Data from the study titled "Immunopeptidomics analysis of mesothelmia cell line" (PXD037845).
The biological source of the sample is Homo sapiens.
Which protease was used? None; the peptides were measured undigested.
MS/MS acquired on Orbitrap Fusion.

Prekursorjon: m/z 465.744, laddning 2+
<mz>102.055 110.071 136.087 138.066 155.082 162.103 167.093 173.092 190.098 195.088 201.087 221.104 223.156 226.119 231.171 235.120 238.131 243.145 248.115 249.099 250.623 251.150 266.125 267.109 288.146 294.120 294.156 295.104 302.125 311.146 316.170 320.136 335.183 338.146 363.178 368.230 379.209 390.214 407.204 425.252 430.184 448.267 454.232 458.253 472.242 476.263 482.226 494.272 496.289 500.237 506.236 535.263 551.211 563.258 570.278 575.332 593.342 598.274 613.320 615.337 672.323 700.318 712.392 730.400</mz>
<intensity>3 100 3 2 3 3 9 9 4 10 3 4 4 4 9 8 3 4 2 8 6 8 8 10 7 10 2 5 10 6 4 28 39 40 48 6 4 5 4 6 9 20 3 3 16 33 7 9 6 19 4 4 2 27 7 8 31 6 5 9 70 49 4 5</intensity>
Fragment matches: y2 +LV at 231.171, y3 +H at 368.230, y4 +G at 425.252, y5 +A at 496.289, y6 +P at 593.342, y7 +H at 730.400, b2 +AE at 201.087, b3 +H at 338.146, b5 +PA at 506.236, b6 +G at 563.258, b7 +H at 700.318, b8(2+) +L at 407.204, b3-H2O at 320.136, a2 at 173.092, a6 at 535.263, a7 at 672.323, internal GH-CO at 167.093, internal GH at 195.088, internal HL-CO at 223.156, internal PAG at 226.119, internal HP at 235.120, internal EH-H2O at 249.099, internal HL at 251.150, internal AGH at 266.125, internal EH at 267.109, internal HPAG at 363.178, internal AGHL at 379.209, internal PAGHL at 476.263, imm(E) at 102.055, imm(H) at 110.071
Peptide call: AEHPAGHLV
Estimated confidence: firm
Theoretical neutral mass: 929.4719 Da
Protein: Pumilio homolog 3 (PUM3, Q15397)
Location: 549-557
Organism: Homo sapiens
Observed mass: 929.473 Da
Stretches of unproven order: A1-E2